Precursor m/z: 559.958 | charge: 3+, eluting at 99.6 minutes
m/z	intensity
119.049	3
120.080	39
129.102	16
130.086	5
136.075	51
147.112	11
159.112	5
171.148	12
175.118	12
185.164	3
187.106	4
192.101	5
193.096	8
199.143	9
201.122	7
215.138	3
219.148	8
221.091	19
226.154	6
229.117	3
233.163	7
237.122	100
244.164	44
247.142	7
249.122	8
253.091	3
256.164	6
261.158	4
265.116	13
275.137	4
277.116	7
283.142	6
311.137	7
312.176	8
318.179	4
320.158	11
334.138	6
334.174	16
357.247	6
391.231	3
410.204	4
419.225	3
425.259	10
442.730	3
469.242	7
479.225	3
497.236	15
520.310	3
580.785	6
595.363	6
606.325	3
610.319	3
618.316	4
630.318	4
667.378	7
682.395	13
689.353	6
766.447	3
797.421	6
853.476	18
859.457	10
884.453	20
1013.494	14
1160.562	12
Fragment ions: 175.118: y1+ +R, 312.176: y2+ +H, 425.259: y3+ +I, 595.363: y5+ +GI, 682.395: y6+ +S, 797.421: y7+ +D, 884.453: y8+ +S, 442.730: y8++, 1013.494: y9+ +E, 1160.562: y10+ +F, 580.785: y10++, 630.318: y11++ +V, 221.091: b2+ +YG, 320.158: b3+ +V, 419.225: b4+ +V, 261.158: y4-NH3++, 193.096: a2+, 391.231: a4+, 256.164: int. GVV, 120.080: F immonium, 136.075: Y immonium
Candidate: YGVVVFESDSGIIHR 99%
PTMs: none | Chemical formula: C76H116N20O23 | Calculated monoisotopic mass: 1676.8522 Da | Explained intensity: 38% | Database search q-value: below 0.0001 | Protein's organism: Sparus aurata

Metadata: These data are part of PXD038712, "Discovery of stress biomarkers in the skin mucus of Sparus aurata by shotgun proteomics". The sample was taken from Sparus aurata. The sample: material: skin mucus; treatment: hypoxia. Enzyme: trypsin. The mass spectrometer used for acquisition was Q Exactive.